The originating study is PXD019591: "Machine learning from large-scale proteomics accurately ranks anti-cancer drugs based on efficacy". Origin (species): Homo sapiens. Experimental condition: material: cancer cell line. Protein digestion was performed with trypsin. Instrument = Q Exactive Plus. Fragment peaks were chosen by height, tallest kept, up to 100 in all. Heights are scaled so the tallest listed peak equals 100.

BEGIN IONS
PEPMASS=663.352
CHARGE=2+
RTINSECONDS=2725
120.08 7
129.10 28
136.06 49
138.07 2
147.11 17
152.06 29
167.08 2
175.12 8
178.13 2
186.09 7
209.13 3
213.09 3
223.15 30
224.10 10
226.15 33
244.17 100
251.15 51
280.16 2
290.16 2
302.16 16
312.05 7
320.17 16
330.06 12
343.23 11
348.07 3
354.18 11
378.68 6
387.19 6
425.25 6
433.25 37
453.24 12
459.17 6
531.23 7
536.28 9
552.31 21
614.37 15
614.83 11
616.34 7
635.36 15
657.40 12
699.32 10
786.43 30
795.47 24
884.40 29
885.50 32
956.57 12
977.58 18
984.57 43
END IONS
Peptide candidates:
#1 HLS[+79.9663]LPAGQVVPK	high
Modifications: phosphorylation on S3 | Theoretical neutral mass: 1324.6904 Da | Explained intensity: 67% | Cleavages seen: 8 of 11 | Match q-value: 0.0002 | Protein's organism: Homo sapiens | Residues the ladder does not order: H1-L2, S3-L4, P5-A6
Marked peaks: 147.11 -> y1, 244.17 -> y2, 343.23 -> y3, 795.47 -> y8, 251.15 -> b2, 531.23 -> b4, 699.32 -> b6, 378.68 -> b7++, 884.40 -> b8, 129.10 -> y1-H2O, 977.58 -> y10-H3PO4, 320.17 -> b3-H3PO4, 433.25 -> b4-H3PO4, 786.43 -> b8-H3PO4, 885.50 -> b9-H3PO4, 984.57 -> b10-H3PO4, 223.15 -> a2, 614.37 -> parent-H3PO4++, 186.09 -> int GQ, 354.18 -> int PAGQ, 453.24 -> int PAGQV, 552.31 -> int PAGQVV